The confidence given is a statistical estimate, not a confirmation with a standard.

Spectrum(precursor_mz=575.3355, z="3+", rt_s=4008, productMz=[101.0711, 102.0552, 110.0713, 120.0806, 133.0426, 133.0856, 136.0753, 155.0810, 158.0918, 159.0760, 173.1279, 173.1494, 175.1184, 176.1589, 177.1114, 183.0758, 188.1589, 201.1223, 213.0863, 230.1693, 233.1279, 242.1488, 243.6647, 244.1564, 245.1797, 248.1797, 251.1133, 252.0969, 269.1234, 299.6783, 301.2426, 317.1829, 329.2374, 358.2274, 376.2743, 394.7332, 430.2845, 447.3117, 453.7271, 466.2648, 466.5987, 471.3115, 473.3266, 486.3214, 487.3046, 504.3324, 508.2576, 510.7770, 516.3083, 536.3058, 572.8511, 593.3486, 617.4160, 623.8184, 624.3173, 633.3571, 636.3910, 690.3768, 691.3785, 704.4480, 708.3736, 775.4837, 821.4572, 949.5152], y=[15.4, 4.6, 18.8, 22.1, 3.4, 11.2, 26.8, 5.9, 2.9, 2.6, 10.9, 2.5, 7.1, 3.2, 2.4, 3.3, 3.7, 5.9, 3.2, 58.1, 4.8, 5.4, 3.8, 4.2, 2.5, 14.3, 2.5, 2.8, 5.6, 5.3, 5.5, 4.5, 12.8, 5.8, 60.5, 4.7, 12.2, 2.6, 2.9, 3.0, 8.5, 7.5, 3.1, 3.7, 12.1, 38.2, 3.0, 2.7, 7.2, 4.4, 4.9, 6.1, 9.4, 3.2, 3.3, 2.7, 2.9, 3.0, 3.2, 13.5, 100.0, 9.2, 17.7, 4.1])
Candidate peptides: {"[TMT6plex]-VTYDIQASLQK[TMT6plex]": "99%"}
Mods: a TMT 6/10/11-plex tag on the N-terminus and a TMT 6/10/11-plex tag on K11
Formula: C72[13C]8H132N16[15N]2O23
Calculated monoisotopic mass: 1722.9922 Da
Matched intensity: 66%
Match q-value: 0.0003
Fragment annotation: 376.2743 y1, 504.3324 y2, 617.4160 y3, 704.4480 y4, 775.4837 y5, 329.2374 b1, 430.2845 b2, 593.3486 b3, 708.3736 b4, 821.4572 b5, 949.5152 b6, 486.3214 y2-H2O, 487.3046 y2-NH3, 244.1564 y2-NH3(2+), 301.2426 a1, 159.0760 int. AS, 173.1279 int. SL-CO, 201.1223 int. SL, 242.1488 int. IQ, 101.0711 imm Q, 136.0753 imm Y, 230.1693 cleaved tag

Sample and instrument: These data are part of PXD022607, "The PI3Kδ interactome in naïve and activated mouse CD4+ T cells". The origin of the sample is Mus musculus. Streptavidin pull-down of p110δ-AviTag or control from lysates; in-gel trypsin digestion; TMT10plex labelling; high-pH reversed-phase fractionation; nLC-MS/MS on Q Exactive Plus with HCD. Sample details: material: CD4+ T cell blasts; extract: streptavidin affinity purification; mixed: p110δ-AviTag vs control pull-down, unstimulated vs TCR-stimulated. Protein digestion was performed with trypsin. Acquisition details: instrument Q Exactive Plus, fragmentation HCD.